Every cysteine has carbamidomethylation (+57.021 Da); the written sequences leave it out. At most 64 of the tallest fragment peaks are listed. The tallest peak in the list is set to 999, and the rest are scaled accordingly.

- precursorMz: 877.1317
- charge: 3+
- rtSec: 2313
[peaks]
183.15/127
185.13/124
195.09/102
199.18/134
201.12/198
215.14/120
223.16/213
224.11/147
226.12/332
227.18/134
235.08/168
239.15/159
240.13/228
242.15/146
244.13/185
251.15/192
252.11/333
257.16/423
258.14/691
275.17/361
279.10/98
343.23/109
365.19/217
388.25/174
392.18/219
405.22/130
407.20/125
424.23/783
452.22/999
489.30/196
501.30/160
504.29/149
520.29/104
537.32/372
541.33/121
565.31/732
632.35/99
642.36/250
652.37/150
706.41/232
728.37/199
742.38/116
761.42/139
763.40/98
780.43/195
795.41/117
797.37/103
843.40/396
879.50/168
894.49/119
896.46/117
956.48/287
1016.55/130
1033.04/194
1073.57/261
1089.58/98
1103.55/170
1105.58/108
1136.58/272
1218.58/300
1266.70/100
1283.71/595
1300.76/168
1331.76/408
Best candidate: SLNHIYDLFDKPLGHVQYTIQK
Posterior probability: 0.99
Mods: none; Elemental formula: C122H185N31O34; Monoisotopic mass: 2628.3700 Da; Mass error: +1.2 ppm; Intensity explained: 74%; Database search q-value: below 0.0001
Marked peaks:
internal GH: 195.09
b2: 201.12
internal TI: 215.14
internal HI-28: 223.16
internal NH-28: 224.11
internal IQ: 242.15
internal DK: 244.13
internal HI: 251.15
internal NH: 252.11
y2-18: 257.16
y2-17: 258.14
y2: 275.17
internal YD: 279.10
internal LNH: 365.19
y3: 388.25
internal IYD: 392.18
internal PLGH: 405.22
a4: 424.23
b4: 452.22
y4: 489.30
internal PLGHV: 504.29
a5: 537.32
b5: 565.31
internal PLGHVQ: 632.35
y11(2+): 642.36
y5: 652.37
y12(2+): 706.41
b6: 728.37
y6-17: 763.40
y6: 780.43
b7: 843.40
y7: 879.50
b8: 956.48
y8: 1016.55
y17(2+): 1033.04
y9: 1073.57
y18(2+): 1089.58
b9: 1103.55
b10: 1218.58
y11: 1283.71

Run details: The origin of the sample is Aliivibrio salmonicida LFI1238. Conditions of this sample: strain: LFI1238; medium: minimal medium with 1% beta-chitin as sole carbon source; time: mid-exponential phase. enzyme=trypsin. How were the spectra acquired? On Q Exactive, using HCD.